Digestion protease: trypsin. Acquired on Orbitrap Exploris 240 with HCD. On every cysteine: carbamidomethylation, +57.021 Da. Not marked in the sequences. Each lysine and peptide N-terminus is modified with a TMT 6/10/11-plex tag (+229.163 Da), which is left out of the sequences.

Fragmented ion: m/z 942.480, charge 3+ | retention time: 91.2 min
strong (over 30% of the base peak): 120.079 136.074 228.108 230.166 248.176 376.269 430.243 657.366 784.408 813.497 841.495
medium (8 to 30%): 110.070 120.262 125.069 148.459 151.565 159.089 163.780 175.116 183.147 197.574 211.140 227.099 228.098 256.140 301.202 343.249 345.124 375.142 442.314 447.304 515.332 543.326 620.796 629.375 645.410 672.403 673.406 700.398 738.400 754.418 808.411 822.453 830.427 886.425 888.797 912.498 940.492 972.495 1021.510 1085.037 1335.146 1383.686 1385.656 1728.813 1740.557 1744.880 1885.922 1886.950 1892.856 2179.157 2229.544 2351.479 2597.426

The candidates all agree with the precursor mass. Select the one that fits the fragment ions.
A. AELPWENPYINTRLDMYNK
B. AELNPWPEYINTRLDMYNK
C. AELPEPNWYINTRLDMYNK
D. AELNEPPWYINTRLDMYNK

Final answer: B, AELNPWPEYINTRLDMYNK. b and y ions matched in the spectrum: 6 for A, 10 for B, 6 for C and 8 for D.

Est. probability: 99%
Peak assignments:
- Y immonium, 136.074
- W immonium, 159.089
- intact tag, 230.166
- b1, 301.202
- y1, 376.269
- b2, 430.243
- a3, 515.332
- b3, 543.326
- a4, 629.375
- b4, 657.366
- b5, 754.418
- y4, 784.408
- y11++, 830.427
- a6, 912.498
- b6, 940.492
- b15++, 1021.510
- y15++, 1085.037
- y13, 1885.922